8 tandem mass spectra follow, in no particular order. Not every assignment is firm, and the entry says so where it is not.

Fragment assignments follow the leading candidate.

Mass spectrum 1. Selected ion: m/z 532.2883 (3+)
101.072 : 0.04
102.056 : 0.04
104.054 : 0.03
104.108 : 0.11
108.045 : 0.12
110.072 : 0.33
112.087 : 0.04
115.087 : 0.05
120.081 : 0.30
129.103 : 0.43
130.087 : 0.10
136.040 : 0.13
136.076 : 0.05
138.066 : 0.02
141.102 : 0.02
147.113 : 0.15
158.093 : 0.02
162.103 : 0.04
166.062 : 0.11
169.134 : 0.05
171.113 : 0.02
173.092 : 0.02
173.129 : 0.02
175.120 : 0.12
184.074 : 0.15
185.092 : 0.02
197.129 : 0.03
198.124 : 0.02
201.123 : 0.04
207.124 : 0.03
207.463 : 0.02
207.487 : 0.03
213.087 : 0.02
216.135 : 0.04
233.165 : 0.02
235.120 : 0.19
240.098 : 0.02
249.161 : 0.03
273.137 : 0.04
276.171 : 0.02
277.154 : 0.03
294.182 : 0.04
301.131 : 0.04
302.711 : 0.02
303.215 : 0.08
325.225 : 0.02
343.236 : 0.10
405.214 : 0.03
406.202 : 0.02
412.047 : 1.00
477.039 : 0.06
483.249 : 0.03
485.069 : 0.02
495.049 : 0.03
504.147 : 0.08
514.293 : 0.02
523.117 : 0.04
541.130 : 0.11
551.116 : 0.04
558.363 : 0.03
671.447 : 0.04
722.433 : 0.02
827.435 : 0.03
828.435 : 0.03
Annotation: {"y1 +K": 147.113, "y3 +PV": 343.236, "y5 +SK": 558.363, "y6 +L": 671.447, "y1-H2O": 129.103, "y1-NH3": 130.087, "y3-H2O": 325.225, "E immonium": 102.056, "M immonium": 104.054, "F immonium": 120.081}
Candidate sequences:
1. MKETAESFLSKPVK, 90%
Modifications: none | Elemental formula: C71H119N17O22S | Calculated mass: 1593.8436 Da | Precursor mass error: -0.4 ppm | Backbone bonds with an ion: 4 of 13 | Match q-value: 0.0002

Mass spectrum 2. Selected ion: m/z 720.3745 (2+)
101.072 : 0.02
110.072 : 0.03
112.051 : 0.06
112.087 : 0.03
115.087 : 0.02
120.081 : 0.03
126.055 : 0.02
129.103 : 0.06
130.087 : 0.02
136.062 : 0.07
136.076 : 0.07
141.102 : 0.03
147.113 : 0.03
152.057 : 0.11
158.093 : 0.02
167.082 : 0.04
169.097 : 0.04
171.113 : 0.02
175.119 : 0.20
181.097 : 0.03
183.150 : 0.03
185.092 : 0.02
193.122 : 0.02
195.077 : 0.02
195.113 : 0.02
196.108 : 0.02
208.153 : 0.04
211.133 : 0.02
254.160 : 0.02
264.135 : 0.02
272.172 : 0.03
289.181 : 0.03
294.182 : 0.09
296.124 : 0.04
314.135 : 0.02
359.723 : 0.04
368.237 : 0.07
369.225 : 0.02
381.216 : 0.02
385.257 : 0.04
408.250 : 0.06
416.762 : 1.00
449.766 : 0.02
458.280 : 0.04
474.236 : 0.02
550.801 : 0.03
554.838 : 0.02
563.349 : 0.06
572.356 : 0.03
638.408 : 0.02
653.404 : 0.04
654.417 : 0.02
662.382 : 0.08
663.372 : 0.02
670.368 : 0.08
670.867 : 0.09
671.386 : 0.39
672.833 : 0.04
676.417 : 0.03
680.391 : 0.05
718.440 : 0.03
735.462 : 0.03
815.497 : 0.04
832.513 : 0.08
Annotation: {"y1 +R": 175.119, "y3 +PI": 385.257, "y5 +PR": 638.408, "y6 +P": 735.462, "y6^2+": 368.237, "y7 +P": 832.513, "y7^2+": 416.762, "b3 +(+42.01)-SSP": 314.135, "y1-NH3": 158.093, "y6-NH3": 718.440, "y6-NH3^2+": 359.723, "y7-NH3": 815.497, "y7-NH3^2+": 408.250, "y8-H3PO4^2+": 458.280, "y10-H3PO4^2+": 563.349, "b3-H2O": 296.124, "prec-H3PO4^2+": 671.386, "internal SP-H2O": 167.082, "internal SP": 185.092, "internal PP": 195.113, "internal PR": 254.160, "R-NH3 immonium": 112.087}
Candidate sequences:
1. (+42.01)-SSPLT(+79.97)PPPRPIR, 99%
Modifications: acetylation on the N-terminus and phosphorylation on T5 | Elemental formula: C61H103N18O20P | Calculated mass: 1438.7334 Da | Precursor mass error: +0.8 ppm | Backbone bonds with an ion: 6 of 11 | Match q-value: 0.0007

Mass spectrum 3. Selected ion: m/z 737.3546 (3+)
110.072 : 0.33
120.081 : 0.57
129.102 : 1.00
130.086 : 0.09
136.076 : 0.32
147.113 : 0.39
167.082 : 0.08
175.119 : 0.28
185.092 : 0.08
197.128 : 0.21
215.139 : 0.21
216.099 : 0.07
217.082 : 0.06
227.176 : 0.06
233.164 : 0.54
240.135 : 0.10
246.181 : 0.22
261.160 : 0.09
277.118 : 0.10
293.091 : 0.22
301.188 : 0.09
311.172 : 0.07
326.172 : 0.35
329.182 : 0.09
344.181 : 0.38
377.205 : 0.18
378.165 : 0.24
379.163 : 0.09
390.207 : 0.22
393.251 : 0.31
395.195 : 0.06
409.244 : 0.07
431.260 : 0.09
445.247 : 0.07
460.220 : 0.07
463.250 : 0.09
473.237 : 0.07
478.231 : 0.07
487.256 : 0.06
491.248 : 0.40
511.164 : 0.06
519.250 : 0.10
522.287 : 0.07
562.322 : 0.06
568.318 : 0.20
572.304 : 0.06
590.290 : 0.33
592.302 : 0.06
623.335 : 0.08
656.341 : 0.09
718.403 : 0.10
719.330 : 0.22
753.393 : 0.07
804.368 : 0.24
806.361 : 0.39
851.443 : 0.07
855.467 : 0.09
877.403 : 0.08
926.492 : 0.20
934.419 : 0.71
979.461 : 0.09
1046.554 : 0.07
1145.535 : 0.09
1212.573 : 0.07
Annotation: {"y1 +R": 175.119, "y3 +SQ": 390.207, "y4 +E": 519.250, "y5 +A": 590.290, "y6 +E": 719.330, "y7 +S": 806.361, "y8 +A": 877.403, "y9 +G": 934.419, "b9": 979.461, "b11-H2O": 1145.535, "internal GAS": 216.099, "internal KAE-H2O": 311.172, "internal KAE": 329.182, "Y immonium": 136.076}
Candidate sequences:
1. LKAETYGTDPSIGASEAESQR, 90%
Modifications: none | Elemental formula: C92H148N26O37 | Calculated mass: 2209.0499 Da | Precursor mass error: -3.6 ppm | Backbone bonds with an ion: 9 of 20 | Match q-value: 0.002

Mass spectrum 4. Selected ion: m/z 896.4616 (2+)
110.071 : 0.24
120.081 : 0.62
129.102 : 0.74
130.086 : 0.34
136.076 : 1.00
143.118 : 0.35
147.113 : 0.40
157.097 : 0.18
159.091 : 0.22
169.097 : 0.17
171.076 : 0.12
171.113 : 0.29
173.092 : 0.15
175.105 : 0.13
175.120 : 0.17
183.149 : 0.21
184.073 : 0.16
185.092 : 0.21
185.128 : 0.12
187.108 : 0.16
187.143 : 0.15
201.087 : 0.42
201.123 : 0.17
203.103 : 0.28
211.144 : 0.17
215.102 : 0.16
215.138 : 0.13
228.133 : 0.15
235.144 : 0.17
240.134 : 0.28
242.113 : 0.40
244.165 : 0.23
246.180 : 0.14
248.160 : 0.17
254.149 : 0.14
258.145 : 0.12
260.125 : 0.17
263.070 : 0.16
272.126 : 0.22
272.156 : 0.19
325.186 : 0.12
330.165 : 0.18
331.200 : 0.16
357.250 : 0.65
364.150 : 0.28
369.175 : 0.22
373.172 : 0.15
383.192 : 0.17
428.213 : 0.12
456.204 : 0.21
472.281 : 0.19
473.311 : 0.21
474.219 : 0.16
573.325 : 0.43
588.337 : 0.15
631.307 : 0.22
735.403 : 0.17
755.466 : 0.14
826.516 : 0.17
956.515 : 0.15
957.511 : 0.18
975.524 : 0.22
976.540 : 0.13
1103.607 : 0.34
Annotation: {"y1 +K": 147.113, "y3 +PL": 357.250, "y4 +D": 472.281, "y7 +GIL": 755.466, "b2 +AE": 201.087, "b3 +Y": 364.150, "y1-H2O": 129.102, "y1-NH3": 130.086, "a2": 173.092, "Y immonium": 136.076}
Candidate sequences:
1. AEYVDM(+15.99)IQAGILDPLK, 90%
Modifications: oxidation on M6 | Elemental formula: C80H130N18O26S | Calculated mass: 1790.9124 Da | Precursor mass error: -2.1 ppm | Backbone bonds with an ion: 6 of 15 | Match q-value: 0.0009

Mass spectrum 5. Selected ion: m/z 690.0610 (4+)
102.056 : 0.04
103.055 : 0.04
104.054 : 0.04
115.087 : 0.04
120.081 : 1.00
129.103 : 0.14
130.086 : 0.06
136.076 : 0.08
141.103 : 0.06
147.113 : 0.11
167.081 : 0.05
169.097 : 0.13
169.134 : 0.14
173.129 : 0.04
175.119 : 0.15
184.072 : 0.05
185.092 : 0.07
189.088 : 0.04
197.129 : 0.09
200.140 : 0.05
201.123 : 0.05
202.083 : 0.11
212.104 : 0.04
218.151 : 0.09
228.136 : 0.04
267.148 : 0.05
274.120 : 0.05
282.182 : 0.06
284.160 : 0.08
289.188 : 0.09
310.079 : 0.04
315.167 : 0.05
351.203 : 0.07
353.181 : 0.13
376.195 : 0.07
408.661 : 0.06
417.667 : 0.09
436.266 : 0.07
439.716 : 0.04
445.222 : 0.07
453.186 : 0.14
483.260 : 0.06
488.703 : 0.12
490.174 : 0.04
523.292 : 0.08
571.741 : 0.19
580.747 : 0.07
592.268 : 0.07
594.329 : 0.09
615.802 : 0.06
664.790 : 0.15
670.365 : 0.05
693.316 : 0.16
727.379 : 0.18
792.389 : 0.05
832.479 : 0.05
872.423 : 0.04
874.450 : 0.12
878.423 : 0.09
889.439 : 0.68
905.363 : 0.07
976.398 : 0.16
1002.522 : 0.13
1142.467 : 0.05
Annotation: {"y1 +K": 147.113, "y2 +A": 218.151, "y3 +A": 289.188, "y6 +SFF": 670.365, "y7 +G": 727.379, "y8 +F": 874.450, "b3 +AAS(+79.97)": 310.079, "y1-H2O": 129.103, "y1-NH3": 130.086, "y2-H2O": 200.140, "y2-NH3": 201.123, "b3-H3PO4": 212.104, "b5-H2O": 490.174, "b6-H3PO4": 523.292, "b7-H3PO4": 594.329, "a2": 115.087, "internal GGS-H2O": 184.072, "internal GGS": 202.083, "internal SNL": 315.167, "E immonium": 102.056, "F immonium": 120.081}
Candidate sequences:
1. AAS(+79.97)PTLAGSNLDEGGSNGGFFGSFFAAK, 85%
Modifications: phosphorylation on S3 | Elemental formula: C119H174N31O43P | Calculated mass: 2756.2119 Da | Precursor mass error: +1.1 ppm | Backbone bonds with an ion: 7 of 27 | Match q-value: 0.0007

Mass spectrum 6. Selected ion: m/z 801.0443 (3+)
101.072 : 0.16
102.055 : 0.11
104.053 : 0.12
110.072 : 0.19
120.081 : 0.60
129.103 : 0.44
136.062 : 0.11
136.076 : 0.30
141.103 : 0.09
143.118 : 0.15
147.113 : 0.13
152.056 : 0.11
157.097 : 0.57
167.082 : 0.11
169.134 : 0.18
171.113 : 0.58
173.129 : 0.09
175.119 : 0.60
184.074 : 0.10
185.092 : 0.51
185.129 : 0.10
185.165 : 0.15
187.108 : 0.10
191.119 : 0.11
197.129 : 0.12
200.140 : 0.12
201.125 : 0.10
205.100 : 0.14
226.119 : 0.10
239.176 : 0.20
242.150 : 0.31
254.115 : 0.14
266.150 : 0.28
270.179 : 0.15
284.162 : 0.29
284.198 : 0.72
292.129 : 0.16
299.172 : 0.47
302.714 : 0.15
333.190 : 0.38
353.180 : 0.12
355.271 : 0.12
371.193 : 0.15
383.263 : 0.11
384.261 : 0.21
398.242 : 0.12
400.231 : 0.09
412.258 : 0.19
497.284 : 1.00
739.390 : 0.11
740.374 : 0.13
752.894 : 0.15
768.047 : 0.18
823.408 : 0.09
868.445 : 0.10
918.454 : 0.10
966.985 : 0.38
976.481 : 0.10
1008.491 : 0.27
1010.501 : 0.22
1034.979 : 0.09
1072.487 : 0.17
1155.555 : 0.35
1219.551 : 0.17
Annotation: {"y1 +R": 175.119, "y3 +SA": 333.190, "b2 +SP": 185.092, "b3 +V": 284.162, "b4 +S": 371.193, "b19^2+": 1034.979, "y13-H3PO4^2+": 739.390, "y17-H3PO4^2+": 918.454, "y18-H3PO4^2+": 966.985, "y19-H3PO4^2+": 1010.501, "b2-H2O": 167.082, "b3-H2O": 266.150, "b4-H2O": 353.180, "a2": 157.097, "Q immonium": 101.072, "E immonium": 102.055, "F immonium": 120.081}
Candidate sequences:
1. SPVSPTAGEFTFAPRQS(+79.97)LDSAR, 75%
2. SPVSPTAGEFT(+79.97)FAPRQSLDSAR, 10%

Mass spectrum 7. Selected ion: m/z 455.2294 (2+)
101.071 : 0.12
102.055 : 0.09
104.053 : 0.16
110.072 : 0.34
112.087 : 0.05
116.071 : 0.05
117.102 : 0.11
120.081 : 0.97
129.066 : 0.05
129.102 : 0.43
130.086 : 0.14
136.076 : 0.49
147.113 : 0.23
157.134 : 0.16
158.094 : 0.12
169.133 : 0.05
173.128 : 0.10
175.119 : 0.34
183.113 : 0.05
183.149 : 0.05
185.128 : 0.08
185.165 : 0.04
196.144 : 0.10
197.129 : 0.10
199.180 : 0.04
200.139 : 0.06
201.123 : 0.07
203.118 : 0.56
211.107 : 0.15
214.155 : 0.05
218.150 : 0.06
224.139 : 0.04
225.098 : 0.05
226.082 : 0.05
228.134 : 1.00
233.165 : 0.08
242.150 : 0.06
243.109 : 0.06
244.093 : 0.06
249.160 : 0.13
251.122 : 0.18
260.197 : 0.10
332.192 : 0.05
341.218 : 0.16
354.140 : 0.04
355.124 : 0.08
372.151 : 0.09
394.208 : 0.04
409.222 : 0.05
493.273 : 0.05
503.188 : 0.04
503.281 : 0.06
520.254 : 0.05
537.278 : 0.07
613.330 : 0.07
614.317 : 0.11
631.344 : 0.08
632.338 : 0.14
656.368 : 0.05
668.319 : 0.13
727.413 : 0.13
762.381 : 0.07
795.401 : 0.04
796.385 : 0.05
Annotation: {"y1 +K": 147.113, "y2 +I": 260.197, "y4 +NE": 503.281, "y5 +Q": 631.344, "y6 +M": 762.381, "y1-H2O": 129.102, "y1-NH3": 130.086, "y5-H2O": 613.330, "y5-NH3": 614.317, "a2": 251.122, "internal QNE-H2O": 354.140, "internal QNE": 372.151, "Q immonium": 101.071, "E immonium": 102.055, "M immonium": 104.053, "F immonium": 120.081}
Candidate sequences:
1. FMQNEIK, 90%
2. QLMQAYR, 5%
Modifications: none | Elemental formula: C40H64N10O12S | Calculated mass: 908.4426 Da | Precursor mass error: +1.8 ppm | Backbone bonds with an ion: 5 of 6

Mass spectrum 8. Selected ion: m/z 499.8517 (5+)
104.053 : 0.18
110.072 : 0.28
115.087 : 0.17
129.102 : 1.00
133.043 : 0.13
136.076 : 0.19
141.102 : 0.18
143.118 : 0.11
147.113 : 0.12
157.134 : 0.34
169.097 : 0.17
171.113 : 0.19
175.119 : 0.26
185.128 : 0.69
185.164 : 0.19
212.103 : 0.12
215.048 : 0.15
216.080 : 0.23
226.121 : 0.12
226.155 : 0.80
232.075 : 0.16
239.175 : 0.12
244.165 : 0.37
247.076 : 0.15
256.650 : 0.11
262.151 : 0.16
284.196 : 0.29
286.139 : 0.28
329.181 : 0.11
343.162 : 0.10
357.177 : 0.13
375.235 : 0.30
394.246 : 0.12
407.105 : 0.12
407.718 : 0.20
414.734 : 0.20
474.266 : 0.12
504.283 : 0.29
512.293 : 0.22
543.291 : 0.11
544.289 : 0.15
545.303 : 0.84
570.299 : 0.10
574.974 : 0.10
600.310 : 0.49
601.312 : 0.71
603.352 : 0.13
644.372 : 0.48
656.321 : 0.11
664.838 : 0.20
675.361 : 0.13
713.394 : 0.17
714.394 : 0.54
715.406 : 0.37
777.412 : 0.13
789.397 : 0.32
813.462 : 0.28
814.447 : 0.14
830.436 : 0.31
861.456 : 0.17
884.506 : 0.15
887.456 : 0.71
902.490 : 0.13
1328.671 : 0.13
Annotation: {"y1 +R": 175.119, "y2 +S": 262.151, "y3 +L": 375.235, "y4 +H": 512.293, "y4^2+": 256.650, "y5 +Y": 675.361, "y6 +N": 789.397, "y7 +I": 902.490, "y11": 1328.671, "y11^2+": 664.838, "y13^2+ +PK": 777.412, "y15^2+ +PA": 861.456, "b2 +AC(+57.02)": 232.075, "y5-H2O^2+": 329.181, "y11-NH3^2+": 656.321, "internal APKP": 394.246, "internal C(+57.02)MD": 407.105, "M immonium": 104.053, "H immonium": 110.072, "C(cam) immonium": 133.043, "Y immonium": 136.076}
Candidate sequences:
1. AC(+57.02)MDAPKPAPKPNNTINYHLSR, 99%
Modifications: carbamidomethylation on C2 | Elemental formula: C107H171N33O32S2 | Calculated mass: 2494.2209 Da | Precursor mass error: +0.5 ppm | Backbone bonds with an ion: 11 of 21 | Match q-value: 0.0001

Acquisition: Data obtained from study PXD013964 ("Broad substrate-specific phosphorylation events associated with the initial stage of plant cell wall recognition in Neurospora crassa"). Organism: Neurospora crassa. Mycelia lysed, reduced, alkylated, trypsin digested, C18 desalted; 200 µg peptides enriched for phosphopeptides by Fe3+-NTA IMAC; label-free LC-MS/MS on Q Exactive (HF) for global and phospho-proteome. The proteins underwent trypsin digestion.